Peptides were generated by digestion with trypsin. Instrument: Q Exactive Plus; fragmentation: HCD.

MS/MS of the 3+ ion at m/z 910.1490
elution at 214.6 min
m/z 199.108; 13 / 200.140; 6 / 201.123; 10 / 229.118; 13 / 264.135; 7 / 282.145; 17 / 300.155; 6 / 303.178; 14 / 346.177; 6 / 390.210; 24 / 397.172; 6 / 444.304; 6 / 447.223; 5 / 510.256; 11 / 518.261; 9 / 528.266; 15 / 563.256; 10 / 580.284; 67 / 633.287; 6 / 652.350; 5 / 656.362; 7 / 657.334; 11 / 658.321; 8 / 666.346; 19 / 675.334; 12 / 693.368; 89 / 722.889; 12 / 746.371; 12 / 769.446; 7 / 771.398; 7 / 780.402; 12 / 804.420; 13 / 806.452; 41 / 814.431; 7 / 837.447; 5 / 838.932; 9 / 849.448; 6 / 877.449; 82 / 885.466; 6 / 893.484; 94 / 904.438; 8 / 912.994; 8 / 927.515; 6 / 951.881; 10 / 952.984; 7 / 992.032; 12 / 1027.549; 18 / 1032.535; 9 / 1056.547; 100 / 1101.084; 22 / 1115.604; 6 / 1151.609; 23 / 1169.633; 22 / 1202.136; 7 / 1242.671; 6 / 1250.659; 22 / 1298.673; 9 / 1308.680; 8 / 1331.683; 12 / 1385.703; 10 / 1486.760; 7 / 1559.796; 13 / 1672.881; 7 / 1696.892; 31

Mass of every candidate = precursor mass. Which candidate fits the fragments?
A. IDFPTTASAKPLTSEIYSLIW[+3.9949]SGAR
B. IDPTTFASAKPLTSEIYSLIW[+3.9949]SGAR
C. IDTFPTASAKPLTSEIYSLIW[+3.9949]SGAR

Best fit: B
Per candidate, the matched b and y ions number 25 for A, 29 for B and 25 for C.

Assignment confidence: 90%
Labelled peaks:
- 303.178: y3
- 390.210: y4
- 580.284: y5
- 693.368: y6
- 806.452: y7
- 893.484: y8
- 1056.547: y9
- 1169.633: y10
- 1298.673: y11
- 1385.703: y12
- 1486.760: y13
- 1696.892: y15
- 912.994: y16 2+
- 992.032: y18 2+
- 1027.549: y19 2+
- 1101.084: y20 2+
- 1151.609: y21 2+
- 1202.136: y22 2+
- 1250.659: y23 2+
- 229.118: b2
- 528.266: b5
- 675.334: b6
- 746.371: b7
- 904.438: b9
- 1032.535: b10
- 1242.671: b12
- 1559.796: b15
- 780.402: b15 2+
- 1672.881: b16
- 563.256: y5-NH3
- 510.256: b5-H2O
- 771.398: b15-H2O 2+
- 952.984: b18-H2O 2+
- 201.123: a2
- 199.108: internal-PT
- 200.140: internal-AK
- 282.145: internal-PTT-H2O
- 300.155: internal-PTT
- 447.223: internal-PTTF
- 518.261: internal-PTTFA